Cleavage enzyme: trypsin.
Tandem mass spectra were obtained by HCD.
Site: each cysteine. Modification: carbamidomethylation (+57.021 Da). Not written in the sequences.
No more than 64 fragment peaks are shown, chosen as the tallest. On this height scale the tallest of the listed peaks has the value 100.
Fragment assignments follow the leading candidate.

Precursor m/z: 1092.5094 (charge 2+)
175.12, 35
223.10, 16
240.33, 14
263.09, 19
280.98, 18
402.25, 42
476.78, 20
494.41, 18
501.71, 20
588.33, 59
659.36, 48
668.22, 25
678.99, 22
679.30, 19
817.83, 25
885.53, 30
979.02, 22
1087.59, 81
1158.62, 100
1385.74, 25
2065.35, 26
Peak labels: [(175.12, "y1 +R"), (402.25, "y3 +IN"), (588.33, "y4 +W"), (659.36, "y5 +A"), (885.53, "y7 +LL"), (1087.59, "y9 +SD"), (1158.62, "y10 +A"), (1385.74, "y12 +NL"), (263.09, "b2 +MM")]
Assignment: MMEDYENLASDLLAWINR (confidence 99%)
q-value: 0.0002
Observed mass: 2183.004 Da